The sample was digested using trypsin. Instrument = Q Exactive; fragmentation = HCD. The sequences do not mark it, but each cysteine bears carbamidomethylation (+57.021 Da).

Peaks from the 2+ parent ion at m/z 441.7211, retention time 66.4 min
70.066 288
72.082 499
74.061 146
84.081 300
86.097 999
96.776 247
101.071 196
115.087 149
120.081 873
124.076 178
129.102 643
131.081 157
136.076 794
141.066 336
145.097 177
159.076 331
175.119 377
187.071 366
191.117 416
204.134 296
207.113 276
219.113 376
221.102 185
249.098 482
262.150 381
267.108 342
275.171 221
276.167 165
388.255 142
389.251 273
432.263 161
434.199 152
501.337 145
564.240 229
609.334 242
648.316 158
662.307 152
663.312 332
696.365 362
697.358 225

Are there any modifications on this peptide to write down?
Negative.

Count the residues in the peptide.
It contains 8 residues.

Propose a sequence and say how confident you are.
ADSGYLTR [high, 99%]

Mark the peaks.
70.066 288 unassigned
72.082 499 unassigned
74.061 146 imm. T
84.081 300 unassigned
86.097 999 imm. L/I
96.776 247 unassigned
101.071 196 unassigned
115.087 149 unassigned
120.081 873 unassigned
124.076 178 unassigned
129.102 643 unassigned
131.081 157 unassigned
136.076 794 imm. Y
141.066 336 unassigned
145.097 177 unassigned
159.076 331 a2
175.119 377 y1
187.071 366 b2
191.117 416 unassigned
204.134 296 unassigned
207.113 276 unassigned
219.113 376 unassigned
221.102 185 unassigned
249.098 482 unassigned
262.150 381 unassigned
267.108 342 unassigned
275.171 221 unassigned
276.167 165 y2
388.255 142 unassigned
389.251 273 y3
432.263 161 unassigned
434.199 152 unassigned
501.337 145 unassigned
564.240 229 unassigned
609.334 242 y5
648.316 158 unassigned
662.307 152 unassigned
663.312 332 unassigned
696.365 362 y6
697.358 225 unassigned

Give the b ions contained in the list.
b2.

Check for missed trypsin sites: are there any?
Zero.

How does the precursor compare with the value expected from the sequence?
+3.8 ppm, based on a calculated m/z of 441.7194.

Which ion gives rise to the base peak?
m/z 86.097 is labelled imm. L/I, which refers to the immonium ion of leucine or isoleucine.